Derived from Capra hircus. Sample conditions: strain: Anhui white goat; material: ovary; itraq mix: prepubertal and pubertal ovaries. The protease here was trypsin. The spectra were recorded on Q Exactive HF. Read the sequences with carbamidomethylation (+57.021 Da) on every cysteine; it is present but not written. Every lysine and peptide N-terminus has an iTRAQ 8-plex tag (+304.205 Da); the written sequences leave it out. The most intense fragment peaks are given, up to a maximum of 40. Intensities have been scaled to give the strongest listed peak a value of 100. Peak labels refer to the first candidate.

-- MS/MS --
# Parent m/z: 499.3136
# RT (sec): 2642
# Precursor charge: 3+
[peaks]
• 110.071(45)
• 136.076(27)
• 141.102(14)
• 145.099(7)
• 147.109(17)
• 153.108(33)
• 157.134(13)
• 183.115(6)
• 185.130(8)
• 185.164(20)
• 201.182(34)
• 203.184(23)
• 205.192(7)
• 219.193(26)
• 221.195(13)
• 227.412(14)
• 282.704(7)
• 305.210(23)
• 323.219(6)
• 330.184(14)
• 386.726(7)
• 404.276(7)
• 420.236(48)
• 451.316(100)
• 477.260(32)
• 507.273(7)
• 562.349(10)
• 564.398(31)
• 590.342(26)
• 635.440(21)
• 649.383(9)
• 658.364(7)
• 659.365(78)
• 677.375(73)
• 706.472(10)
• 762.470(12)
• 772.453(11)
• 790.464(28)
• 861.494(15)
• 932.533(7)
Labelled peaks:
ion	m/z
y2^2	282.704
cleaved tag	305.210
b1	420.236
y1	451.316
b2	477.260
a3	562.349
y2	564.398
b3	590.342
y3	635.440
a4	649.383
b4-18	659.365
b4	677.375
y4	706.472
b5-18	772.453
b5	790.464
b6	861.494
b7	932.533
Proposed peptide: N[+0.9840]GLSLAALK
Certainty: 99%
Competing matches: none
Modified residues: deamidation on N1 | Molecular formula: C53[13C]14H118N16[15N]2O19 | Matched intensity: 59% | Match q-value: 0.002 | Species: Capra hircus | Precursor neutral mass: 1494.919 Da | Order not fixed by the main ion series: none